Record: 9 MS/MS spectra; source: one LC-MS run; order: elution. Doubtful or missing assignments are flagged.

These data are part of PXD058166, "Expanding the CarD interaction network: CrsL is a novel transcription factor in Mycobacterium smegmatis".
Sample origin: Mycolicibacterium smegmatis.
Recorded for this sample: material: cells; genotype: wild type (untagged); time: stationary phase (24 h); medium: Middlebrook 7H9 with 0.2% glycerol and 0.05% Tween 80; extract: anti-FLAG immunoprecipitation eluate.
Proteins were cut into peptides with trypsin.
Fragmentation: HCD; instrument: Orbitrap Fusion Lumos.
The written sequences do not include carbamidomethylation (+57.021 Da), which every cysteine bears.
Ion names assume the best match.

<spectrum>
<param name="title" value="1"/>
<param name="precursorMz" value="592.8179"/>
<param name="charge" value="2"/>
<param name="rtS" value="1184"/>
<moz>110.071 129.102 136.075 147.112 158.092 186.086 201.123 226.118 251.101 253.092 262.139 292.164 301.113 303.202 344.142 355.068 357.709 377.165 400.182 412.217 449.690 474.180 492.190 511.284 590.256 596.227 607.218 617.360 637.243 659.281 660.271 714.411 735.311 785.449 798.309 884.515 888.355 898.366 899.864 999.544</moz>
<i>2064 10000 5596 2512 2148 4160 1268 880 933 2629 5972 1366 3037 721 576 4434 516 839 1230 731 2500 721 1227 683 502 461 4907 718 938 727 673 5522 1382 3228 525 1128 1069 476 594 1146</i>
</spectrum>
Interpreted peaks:
| m/z | ion |
|---|---|
| 147.112 | y(1) |
| 303.202 | y(3) |
| 617.360 | y(7) |
| 714.411 | y(8) |
| 357.709 | y(8) 2+ |
| 785.449 | y(9) |
| 884.515 | y(10) |
| 999.544 | y(11) |
| 186.086 | b(2) |
| 301.113 | b(3) |
| 400.182 | b(4) |
| 129.102 | y(1)-H2O |
| 158.092 | a(2) |
| 226.118 | APG internal |
| 412.217 | PGSAV internal |
| 511.284 | PGSAVV internal |
Putative peptide: NADVAPGSAVVGK
Estimated confidence: 0.99
Other candidates: n/a
Explained intensity: 48%
Taxon: Mycolicibacterium smegmatis
Residues the ladder does not order: N1-A2, G7-V10, V11-G12

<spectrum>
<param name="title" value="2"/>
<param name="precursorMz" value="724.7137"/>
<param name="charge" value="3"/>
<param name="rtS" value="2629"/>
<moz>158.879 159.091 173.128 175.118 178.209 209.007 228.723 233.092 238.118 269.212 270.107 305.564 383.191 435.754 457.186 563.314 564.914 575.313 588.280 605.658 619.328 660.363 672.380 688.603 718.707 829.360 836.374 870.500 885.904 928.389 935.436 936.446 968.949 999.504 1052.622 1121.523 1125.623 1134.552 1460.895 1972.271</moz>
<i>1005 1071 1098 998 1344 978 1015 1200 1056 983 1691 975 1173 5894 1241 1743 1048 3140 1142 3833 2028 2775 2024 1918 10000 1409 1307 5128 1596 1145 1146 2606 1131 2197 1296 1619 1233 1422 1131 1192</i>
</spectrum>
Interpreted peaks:
| m/z | ion |
|---|---|
| 175.118 | y(1) |
| 575.313 | y(5) |
| 672.380 | y(12) 2+ |
| 605.658 | y(16) 3+ |
| 829.360 | b(7) |
| 999.504 | b(18) 2+ |
| 718.707 | prec-H2O 3+ |
Putative peptide: EIDEARDRLALTVDSLAER
Estimated confidence: 0.60
Other candidates: n/a
Likely co-fragmented peptide: LPGDPTVYPGHWYSAEPSAPLEEVKR (4+, m/z 724.61): b(4) 383.191, y(5) 660.363, y(7) 870.500, y(10) 1125.623, b(11) 1134.552

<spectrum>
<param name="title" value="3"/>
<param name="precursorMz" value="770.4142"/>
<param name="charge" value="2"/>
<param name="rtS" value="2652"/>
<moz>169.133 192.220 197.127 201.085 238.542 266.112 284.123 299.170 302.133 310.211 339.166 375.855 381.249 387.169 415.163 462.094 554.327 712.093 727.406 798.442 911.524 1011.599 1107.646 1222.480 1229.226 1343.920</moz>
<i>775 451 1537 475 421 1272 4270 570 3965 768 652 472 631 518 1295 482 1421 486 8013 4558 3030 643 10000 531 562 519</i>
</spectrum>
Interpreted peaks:
| m/z | ion |
|---|---|
| 727.406 | y(7) |
| 798.442 | y(8) |
| 911.524 | y(9) |
| 1107.646 | y(11) |
| 554.327 | y(11) 2+ |
| 201.085 | b(2) |
| 302.133 | b(3) |
| 284.123 | b(3)-H2O |
| 415.163 | b(4)-H2O |
| 169.133 | PV-CO internal |
| 197.127 | PV internal |
| 310.211 | PVL internal |
| 381.249 | PVLA internal |
Putative peptide: EATMPVLAPGSTPLR
Estimated confidence: 0.90
Other candidates: n/a
Explained intensity: 84%
Residues the ladder does not order: E1-A2, P5-V6, P9-R15

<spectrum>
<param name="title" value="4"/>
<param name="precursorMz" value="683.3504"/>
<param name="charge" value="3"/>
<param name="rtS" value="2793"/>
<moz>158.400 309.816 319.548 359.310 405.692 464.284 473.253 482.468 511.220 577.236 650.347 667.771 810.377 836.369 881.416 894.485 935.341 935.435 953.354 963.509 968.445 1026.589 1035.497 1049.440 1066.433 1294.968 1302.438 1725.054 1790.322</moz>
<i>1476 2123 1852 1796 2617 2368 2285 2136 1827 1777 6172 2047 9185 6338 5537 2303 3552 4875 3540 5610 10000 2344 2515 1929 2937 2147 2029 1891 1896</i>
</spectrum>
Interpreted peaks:
| m/z | ion |
|---|---|
| 464.284 | y(4) |
| 650.347 | y(6) |
| 810.377 | y(7) |
| 405.692 | y(7) 2+ |
| 881.416 | y(8) |
| 968.445 | y(9) |
| 894.485 | b(9) |
| 963.509 | b(10)-H2O |
Putative peptide: LPPPLSSTTSVSACGEAFVK
Estimated confidence: 0.90
Other candidates: n/a
Explained intensity: 45%
Taxon: Mycolicibacterium smegmatis
Residues the ladder does not order: L1-T9, S10-V11, G15-E16, A17-K20

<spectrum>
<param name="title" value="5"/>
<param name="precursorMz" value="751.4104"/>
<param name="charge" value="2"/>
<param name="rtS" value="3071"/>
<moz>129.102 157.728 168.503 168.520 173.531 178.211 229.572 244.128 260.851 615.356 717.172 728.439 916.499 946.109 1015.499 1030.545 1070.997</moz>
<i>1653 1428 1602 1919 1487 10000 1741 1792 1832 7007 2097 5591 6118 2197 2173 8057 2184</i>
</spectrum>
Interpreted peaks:
| m/z | ion |
|---|---|
| 615.356 | y(5) |
| 728.439 | y(6) |
| 916.499 | y(8) |
| 1030.545 | y(9) |
Putative peptide: LSSALNGMLAQIQR
Estimated confidence: 0.90
Other candidates: n/a
Explained intensity: 45%
Residues the ladder does not order: L1-L5, G7-M8, A10-R14

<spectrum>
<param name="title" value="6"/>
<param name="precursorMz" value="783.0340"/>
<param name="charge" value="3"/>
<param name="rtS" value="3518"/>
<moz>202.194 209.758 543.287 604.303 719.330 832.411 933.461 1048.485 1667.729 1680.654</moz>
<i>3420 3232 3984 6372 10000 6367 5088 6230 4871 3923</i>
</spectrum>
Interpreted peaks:
| m/z | ion |
|---|---|
| 604.303 | y(5) |
| 719.330 | y(6) |
| 832.411 | y(7) |
| 933.461 | y(8) |
| 1048.485 | y(9) |
Putative peptide: QTVVNMFSYTQDTIDESVNR
Estimated confidence: 0.90
Other candidates: n/a
Explained intensity: 64%
Residues the ladder does not order: Q1-Q11, E16-R20

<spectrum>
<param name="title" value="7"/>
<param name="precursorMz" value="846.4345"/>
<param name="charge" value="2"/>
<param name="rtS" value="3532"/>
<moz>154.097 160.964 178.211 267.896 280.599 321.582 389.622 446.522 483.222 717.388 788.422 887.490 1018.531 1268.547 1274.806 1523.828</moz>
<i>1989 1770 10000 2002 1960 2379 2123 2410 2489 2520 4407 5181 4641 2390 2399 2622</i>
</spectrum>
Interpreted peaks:
| m/z | ion |
|---|---|
| 717.388 | y(7) |
| 788.422 | y(8) |
| 887.490 | y(9) |
| 1018.531 | y(10) |
Putative peptide: VSITDSAMVAAATLADR
Estimated confidence: 0.90
Other candidates: n/a
Explained intensity: 33%
Taxon: Mycolicibacterium smegmatis
Residues the ladder does not order: V1-A7, A11-R17

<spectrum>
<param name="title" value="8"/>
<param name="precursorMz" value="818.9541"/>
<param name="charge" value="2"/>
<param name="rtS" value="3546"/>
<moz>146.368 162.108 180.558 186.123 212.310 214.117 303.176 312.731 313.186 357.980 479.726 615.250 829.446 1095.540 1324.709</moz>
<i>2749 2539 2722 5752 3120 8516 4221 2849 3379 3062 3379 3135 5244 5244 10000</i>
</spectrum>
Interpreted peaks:
| m/z | ion |
|---|---|
| 303.176 | y(2) |
| 829.446 | y(7) |
| 1324.709 | y(12) |
| 214.117 | b(2) |
| 313.186 | b(3) |
| 186.123 | a(2) |
Putative peptide: NVVPVAEVLANIDQR
Estimated confidence: 0.90
Other candidates: n/a
Explained intensity: 56%
Taxon: Mycolicibacterium smegmatis
Residues the ladder does not order: N1-V2, P4-V8, L9-D13, Q14-R15

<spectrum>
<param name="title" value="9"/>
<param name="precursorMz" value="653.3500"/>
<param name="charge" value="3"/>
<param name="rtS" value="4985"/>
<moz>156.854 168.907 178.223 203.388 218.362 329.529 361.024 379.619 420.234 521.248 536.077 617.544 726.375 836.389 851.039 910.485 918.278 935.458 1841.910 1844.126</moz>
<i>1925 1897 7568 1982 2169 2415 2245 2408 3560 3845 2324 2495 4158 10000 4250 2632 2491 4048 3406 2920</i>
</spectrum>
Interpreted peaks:
| m/z | ion |
|---|---|
| 521.248 | y(4) |
| 836.389 | y(7) |
| 935.458 | y(8) |
| 726.375 | b(7) |
Putative peptide: QQDAGLLLALVDTVTMNR
Estimated confidence: 0.90
Other candidates: n/a
Explained intensity: 32%
Taxon: Mycolicibacterium smegmatis
Residues the ladder does not order: Q1-L7, L8-L10, D12-V14, T15-R18